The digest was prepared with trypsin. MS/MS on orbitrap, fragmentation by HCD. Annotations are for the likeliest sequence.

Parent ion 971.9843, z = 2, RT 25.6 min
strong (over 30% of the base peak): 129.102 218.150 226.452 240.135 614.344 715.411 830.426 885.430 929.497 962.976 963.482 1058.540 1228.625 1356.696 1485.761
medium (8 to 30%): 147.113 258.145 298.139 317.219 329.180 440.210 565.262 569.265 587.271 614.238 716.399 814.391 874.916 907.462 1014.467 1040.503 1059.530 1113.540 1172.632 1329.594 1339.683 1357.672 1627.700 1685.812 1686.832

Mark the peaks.
y1-H2O (129.102), y1 (147.113), y2 (218.150), b2-H2O (240.135), b2 (258.145), internal-PAE (298.139), y3 (317.219), b3 (329.180), b4-H2O (440.210), b5-H2O (569.265), b5 (587.271), y6 (614.344), y7 (715.411), y8 (830.426), b8 (885.430), y17++ (907.462), y9 (929.497), parent-H2O++ (962.976), parent-NH3++ (963.482), b9 (1014.467), y10 (1058.540), b10 (1113.540), y12 (1228.625), b12 (1329.594), y13-NH3 (1339.683), y13 (1356.696), y14 (1485.761), y16 (1685.812)

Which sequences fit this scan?
EKAEEQGLEVDTPAEVAK
ID confidence: secure

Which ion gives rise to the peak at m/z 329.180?
m/z 329.180 is identified as b3, representing the first 3 residues (EKA), charge 1+.

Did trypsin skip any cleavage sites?
Yes, 1; the enzyme did not cut after K2.

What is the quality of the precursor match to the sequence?
We calculate m/z 971.9838, so the error is +0.5 ppm.